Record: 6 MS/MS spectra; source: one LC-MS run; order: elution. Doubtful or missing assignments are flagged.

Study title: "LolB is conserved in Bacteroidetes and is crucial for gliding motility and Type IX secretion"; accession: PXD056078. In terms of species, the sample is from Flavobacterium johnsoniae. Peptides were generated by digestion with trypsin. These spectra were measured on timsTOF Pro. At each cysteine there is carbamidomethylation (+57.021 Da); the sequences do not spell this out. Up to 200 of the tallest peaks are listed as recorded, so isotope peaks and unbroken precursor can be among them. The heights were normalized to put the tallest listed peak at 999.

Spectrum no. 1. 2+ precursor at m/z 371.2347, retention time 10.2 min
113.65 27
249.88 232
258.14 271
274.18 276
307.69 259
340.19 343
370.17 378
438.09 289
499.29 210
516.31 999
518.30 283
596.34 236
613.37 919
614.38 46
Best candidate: SGLLPVR - 0.85
Matched peaks: 258.14 [b3] | 274.18 [y2]

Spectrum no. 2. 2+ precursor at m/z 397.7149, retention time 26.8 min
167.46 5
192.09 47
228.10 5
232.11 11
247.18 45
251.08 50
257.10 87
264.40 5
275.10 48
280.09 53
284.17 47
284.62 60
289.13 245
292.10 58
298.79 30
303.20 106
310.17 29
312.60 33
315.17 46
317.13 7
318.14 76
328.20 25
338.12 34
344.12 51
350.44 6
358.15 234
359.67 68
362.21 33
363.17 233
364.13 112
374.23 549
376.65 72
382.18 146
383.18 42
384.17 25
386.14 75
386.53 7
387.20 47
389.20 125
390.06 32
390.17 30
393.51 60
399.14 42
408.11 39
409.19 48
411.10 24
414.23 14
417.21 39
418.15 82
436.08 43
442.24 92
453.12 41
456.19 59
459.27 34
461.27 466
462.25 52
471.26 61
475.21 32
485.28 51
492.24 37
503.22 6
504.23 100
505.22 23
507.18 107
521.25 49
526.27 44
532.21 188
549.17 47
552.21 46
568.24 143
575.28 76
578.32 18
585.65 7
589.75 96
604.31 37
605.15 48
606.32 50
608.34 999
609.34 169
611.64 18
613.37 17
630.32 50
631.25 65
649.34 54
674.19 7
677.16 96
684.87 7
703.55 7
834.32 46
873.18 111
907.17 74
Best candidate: WFSAGVK - 0.95
Matched peaks: 303.20 [y3] | 315.17 [SAGV internal] | 363.17 [FSAG internal] | 374.23 [y4] | 389.20 [parent-17^2] | 461.27 [y5] | 608.34 [y6] | 609.34 [y6 iso1]

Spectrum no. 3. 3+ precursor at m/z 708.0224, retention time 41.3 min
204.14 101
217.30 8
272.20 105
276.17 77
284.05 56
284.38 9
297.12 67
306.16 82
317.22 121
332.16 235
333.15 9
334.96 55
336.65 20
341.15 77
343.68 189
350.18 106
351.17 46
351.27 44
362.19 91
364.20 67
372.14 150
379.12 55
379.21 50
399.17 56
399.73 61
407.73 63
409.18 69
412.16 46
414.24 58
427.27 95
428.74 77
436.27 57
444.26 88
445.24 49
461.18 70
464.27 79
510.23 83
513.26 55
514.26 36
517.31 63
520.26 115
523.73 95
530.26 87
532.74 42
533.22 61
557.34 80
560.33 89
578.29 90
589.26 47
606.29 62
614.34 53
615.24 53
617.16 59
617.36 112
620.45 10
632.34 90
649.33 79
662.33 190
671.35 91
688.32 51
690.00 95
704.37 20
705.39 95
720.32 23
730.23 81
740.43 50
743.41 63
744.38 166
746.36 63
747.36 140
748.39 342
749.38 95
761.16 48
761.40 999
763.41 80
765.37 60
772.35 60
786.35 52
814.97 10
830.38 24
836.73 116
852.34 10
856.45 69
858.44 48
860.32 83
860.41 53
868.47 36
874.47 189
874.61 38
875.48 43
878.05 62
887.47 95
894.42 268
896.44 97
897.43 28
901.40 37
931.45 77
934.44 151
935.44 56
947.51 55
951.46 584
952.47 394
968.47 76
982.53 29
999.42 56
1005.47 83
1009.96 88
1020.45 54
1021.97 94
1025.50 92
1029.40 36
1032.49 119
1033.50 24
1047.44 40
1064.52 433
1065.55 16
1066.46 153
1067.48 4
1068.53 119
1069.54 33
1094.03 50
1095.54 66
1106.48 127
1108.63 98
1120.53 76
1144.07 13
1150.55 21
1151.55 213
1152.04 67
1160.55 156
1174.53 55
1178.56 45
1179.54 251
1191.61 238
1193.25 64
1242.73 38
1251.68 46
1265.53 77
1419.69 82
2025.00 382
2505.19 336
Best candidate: GIGYNTNQSEIAIGSGGWLGK - 0.45; or GIGYNTNQSEIAIGSGGWIGK - 0.45
Mass alone cannot separate the I and L versions.
Matched peaks for the first candidate: 204.14 [y2] | 317.22 [y3] | 343.68 [y7-18^2] | 428.74 [y9-18^2] | 464.27 [y10-18^2] | 560.33 [y5] | 589.26 [b6-17] | 606.29 [b6] | 704.37 [y7] | 744.38 [y8-17] | 761.40 [y8] | 830.38 [b8-18] | 856.45 [y9-18] | 874.47 [y9] | 1047.44 [b10-17] | 1160.55 [b11-17]

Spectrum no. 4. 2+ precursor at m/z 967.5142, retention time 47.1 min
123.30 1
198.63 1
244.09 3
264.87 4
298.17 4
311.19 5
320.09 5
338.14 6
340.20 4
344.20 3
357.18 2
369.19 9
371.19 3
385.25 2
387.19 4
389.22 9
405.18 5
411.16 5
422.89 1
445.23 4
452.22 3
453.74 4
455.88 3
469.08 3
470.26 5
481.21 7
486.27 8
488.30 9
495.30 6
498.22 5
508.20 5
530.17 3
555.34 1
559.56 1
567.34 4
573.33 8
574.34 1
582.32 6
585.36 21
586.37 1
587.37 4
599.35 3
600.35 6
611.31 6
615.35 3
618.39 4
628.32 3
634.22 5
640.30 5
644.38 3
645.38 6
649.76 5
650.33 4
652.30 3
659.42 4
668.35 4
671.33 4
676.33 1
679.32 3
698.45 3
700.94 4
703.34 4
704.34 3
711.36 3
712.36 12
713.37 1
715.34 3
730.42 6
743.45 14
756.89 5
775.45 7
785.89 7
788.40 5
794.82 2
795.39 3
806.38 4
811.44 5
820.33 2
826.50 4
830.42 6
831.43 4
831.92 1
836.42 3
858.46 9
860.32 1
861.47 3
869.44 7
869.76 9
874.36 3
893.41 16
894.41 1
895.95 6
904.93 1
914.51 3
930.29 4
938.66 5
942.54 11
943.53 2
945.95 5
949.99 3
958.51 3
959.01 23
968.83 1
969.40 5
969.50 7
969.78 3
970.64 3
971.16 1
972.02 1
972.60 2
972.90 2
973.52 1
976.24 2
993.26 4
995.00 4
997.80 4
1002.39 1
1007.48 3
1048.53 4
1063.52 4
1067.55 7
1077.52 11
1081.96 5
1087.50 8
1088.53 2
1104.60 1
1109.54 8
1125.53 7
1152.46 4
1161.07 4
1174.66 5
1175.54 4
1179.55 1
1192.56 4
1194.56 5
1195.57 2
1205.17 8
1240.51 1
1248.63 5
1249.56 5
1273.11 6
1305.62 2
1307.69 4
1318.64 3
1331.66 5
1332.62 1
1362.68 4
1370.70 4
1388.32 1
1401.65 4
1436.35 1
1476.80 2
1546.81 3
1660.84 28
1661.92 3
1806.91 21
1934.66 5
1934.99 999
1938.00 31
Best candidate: QDLTGLTTYDQLPVELK - 0.60
Matched peaks: 244.09 [b2] | 357.18 [b3] | 488.30 [y4] | 498.22 [b5-17] | 567.34 [y5-18] | 585.36 [y5] | 611.31 [b6-17] | 628.32 [b6] | 698.45 [y6] | 711.36 [b7-18] | 712.36 [b7-17] | 713.37 [b7-17 iso1] | 826.50 [y7] | 830.42 [b8] | 831.43 [b8 iso1] | 958.51 [parent-18^2] | 959.01 [parent-17^2] | 1104.60 [y9] | 1331.66 [b12-18] | 1332.62 [b12-17] | 1476.80 [y13]
Likely co-fragmented peptide: KFPSIAVDAISEMGDNLK, 2+, precursor 968.01. Ions: 644.38 [b6] | 743.45 [b7] | 1077.52 [y10] | 1192.56 [y11]

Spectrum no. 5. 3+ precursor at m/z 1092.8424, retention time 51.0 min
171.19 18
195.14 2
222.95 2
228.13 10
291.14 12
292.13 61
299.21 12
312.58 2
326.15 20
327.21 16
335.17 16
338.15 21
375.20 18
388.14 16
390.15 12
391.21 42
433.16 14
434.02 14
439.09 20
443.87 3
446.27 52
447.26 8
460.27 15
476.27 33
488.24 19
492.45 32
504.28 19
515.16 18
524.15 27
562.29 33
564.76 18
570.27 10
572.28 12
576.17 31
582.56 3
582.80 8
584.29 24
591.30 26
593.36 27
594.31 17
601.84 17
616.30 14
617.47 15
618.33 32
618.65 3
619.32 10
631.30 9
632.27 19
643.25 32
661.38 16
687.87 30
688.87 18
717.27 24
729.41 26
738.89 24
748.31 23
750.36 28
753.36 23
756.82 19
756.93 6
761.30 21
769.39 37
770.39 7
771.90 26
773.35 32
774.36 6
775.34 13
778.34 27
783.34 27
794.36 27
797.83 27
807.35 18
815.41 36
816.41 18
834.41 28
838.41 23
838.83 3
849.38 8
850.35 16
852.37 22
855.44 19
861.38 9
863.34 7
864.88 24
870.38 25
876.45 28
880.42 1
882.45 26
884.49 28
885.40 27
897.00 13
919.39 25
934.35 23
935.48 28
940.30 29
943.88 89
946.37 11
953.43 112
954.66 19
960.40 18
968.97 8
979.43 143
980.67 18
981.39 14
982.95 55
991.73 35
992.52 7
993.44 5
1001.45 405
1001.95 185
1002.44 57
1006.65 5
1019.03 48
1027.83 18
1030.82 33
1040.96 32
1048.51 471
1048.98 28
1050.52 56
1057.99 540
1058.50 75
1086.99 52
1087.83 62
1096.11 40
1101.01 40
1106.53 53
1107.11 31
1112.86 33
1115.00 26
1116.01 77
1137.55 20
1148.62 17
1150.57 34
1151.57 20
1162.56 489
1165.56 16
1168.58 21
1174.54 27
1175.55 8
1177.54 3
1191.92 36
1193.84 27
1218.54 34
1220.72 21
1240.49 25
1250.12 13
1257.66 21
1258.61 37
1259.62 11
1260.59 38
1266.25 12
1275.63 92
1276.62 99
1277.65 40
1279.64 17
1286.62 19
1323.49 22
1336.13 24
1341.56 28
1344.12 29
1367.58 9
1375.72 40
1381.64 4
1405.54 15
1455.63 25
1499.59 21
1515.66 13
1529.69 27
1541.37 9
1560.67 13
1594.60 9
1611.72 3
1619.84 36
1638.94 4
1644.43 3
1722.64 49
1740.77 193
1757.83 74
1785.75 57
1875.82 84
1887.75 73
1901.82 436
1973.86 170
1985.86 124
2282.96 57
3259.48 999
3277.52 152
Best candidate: INFTNGDSEFDTNGVQYVINPNDEFGLTR - 0.90
Matched peaks: 228.13 [b2] | 375.20 [b3] | 446.27 [y4] | 572.28 [b5-18] | 769.39 [y13^2] | 849.38 [b8] | 960.40 [b9-18] | 1048.51 [y9] | 1162.56 [y10] | 1240.49 [b11] | 1258.61 [y11-17] | 1259.62 [y11-17 iso1] | 1275.63 [y11] | 1341.56 [b12] | 1344.12 [y24^2] | 1455.63 [b13] | 1611.72 [b15]

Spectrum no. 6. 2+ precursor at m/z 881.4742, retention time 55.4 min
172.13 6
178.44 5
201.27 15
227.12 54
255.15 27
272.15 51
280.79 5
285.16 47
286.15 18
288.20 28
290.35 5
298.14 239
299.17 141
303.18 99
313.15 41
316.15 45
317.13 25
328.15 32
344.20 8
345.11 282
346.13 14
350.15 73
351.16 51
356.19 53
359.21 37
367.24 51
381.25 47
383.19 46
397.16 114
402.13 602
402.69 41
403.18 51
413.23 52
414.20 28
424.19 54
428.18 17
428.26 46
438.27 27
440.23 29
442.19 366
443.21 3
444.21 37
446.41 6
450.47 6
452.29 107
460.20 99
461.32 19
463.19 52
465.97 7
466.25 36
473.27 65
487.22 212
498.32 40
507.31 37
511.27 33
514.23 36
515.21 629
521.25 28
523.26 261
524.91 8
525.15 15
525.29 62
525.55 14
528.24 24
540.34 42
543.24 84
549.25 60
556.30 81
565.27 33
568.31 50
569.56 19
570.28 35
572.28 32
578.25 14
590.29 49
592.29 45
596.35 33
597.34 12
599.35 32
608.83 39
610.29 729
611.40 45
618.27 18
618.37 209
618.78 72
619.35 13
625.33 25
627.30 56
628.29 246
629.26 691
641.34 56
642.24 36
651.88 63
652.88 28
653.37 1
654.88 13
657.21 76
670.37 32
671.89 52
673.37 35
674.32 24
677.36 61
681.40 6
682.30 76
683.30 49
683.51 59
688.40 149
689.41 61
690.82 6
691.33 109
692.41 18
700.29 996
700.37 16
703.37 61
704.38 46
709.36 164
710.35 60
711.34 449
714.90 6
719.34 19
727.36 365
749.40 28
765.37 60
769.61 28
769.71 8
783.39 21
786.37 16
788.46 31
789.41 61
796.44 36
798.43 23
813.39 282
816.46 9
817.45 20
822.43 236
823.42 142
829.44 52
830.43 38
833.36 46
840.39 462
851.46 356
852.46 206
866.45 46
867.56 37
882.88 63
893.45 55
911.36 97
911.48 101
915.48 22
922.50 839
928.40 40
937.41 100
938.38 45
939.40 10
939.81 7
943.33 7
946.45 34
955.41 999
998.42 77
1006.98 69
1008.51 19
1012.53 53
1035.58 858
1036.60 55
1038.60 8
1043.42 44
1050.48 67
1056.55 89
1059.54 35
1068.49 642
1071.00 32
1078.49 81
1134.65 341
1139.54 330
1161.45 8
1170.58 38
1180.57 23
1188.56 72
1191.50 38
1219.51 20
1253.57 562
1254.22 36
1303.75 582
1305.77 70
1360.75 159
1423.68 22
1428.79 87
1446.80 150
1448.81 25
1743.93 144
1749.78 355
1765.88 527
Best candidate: DSLSGPAVIAYADTLIR - 0.99
Matched peaks: 288.20 [y2] | 298.14 [b3-18] | 316.15 [b3] | 381.25 [PAVI internal] | 403.18 [b4] | 442.19 [b5-18] | 452.29 [PAVIA internal] | 460.20 [b5] | 599.35 [y5-18] | 610.29 [b7-18] | 628.29 [b7] | 651.88 [y12^2] | 688.40 [y6] | 689.41 [y6 iso1] | 709.36 [b8-18] | 714.90 [y14-18^2] | 727.36 [b8] | 822.43 [b9-18] | 851.46 [y7] | 852.46 [y7 iso1] | 911.48 [b10] | 922.50 [y8] | 1035.58 [y9] | 1056.55 [b11-18] | 1134.65 [y10] | 1428.79 [y14-18] | 1446.80 [y14]